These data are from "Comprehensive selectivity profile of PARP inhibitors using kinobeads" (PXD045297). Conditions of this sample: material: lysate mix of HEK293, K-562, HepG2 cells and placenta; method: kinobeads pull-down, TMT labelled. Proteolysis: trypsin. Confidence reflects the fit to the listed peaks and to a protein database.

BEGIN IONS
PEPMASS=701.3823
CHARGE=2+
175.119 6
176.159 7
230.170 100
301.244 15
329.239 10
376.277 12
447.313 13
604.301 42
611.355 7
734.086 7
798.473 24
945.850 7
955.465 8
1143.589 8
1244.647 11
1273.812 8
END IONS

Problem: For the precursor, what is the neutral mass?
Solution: The expression (m/z − 1.00728) × 2 evaluates to 1400.750 Da.

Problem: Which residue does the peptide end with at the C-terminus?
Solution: That is lysine (K).

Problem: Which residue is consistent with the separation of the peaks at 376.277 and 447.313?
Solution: Difference 71.036, in line with alanine (A) (residue mass 71.037).

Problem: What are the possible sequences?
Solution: [TMT6plex]-VC[Carbamidomethyl]DFGFAK[TMT6plex], 99%

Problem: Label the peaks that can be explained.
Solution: y1 at 376.277, y2 at 447.313, y5 at 798.473, b1 at 329.239, b3 at 604.301, b6 at 955.465, a1 at 301.244, cleaved tag at 230.170

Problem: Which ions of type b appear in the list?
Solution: b1, b3 and b6.

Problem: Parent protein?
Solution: Ribosomal protein S6 kinase alpha-2 (RPS6KA2, Q15349), residues 552 to 559.

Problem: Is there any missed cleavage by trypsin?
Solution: None present.